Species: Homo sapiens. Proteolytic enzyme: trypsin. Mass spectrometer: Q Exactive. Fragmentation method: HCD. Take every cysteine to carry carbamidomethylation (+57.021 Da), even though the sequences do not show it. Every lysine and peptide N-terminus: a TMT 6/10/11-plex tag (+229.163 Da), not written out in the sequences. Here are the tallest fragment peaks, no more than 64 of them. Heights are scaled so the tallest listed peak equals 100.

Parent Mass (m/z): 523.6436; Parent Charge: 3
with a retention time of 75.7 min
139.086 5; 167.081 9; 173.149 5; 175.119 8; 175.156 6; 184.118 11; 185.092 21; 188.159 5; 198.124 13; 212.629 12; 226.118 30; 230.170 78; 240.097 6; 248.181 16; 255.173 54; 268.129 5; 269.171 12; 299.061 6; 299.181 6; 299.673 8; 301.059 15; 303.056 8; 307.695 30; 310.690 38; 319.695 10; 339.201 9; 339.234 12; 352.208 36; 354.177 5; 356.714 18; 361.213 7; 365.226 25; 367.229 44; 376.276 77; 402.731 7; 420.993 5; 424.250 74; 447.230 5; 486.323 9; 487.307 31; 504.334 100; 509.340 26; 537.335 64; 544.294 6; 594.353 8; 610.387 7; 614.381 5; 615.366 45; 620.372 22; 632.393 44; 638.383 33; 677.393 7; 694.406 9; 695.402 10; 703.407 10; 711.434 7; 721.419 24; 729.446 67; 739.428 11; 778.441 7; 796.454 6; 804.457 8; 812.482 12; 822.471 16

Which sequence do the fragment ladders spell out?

The neutral mass is 1567.909 Da for the 3+ precursor at m/z 523.6436.

In the y series, reading runs from the C-terminus and begins at water plus a proton (19.018):
y1 376.276: +357.258 = K(+229.16)
y2 504.334: +128.058 = Q
y3 632.393: +128.059 = Q
y4 729.446: +97.053 = P
Between the last y ion and the whole peptide (MH+): 839.47 = unidentified residues

From the N-terminus, the b series, with one proton (1.007) as its origin:
b1 367.229: +366.222 = H with the terminal +229.16
b2 424.250: +57.021 = G
b3 537.335: +113.085 = L/I
b4 638.383: +101.048 = T
b5 739.428: +101.045 = T

Joining the ladders at b 739.428 and y 729.446: 101.05 = T

The assignment is HGLTTTPQQK, and calculation gives its mass as 1567.909 Da. Caveat: nothing in these steps tells L from I.

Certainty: 99%
Peak identities:
* 504.334 = y2
* 230.170 = cleaved tag
* 376.276 = y1
* 424.250 = b2
* 729.446 = y4
* 537.335 = b3
* 615.366 = y3-NH3
* 632.393 = y3
* 367.229 = b1
* 310.690 = b4-H2O^2+
* 638.383 = b4
* 487.307 = y2-NH3
* 226.118 = int(PQ)
* 509.340 = a3
* 365.226 = y4^2+
* 721.419 = b5-H2O
* 620.372 = b4-H2O
* 356.714 = y4-NH3^2+
* 822.471 = b6-H2O
* 198.124 = int(PQ-CO)
* 812.482 = y5-H2O
* 339.234 = a1
* 269.171 = b3^2+
* 212.629 = b2^2+
* 739.428 = b5
* 184.118 = b1^2+
* 319.695 = b4^2+
* 486.323 = y2-H2O
* 361.213 = b5-H2O^2+
* 610.387 = a4
* 711.434 = y4-H2O
* 614.381 = y3-H2O
* 354.177 = int(PQQ)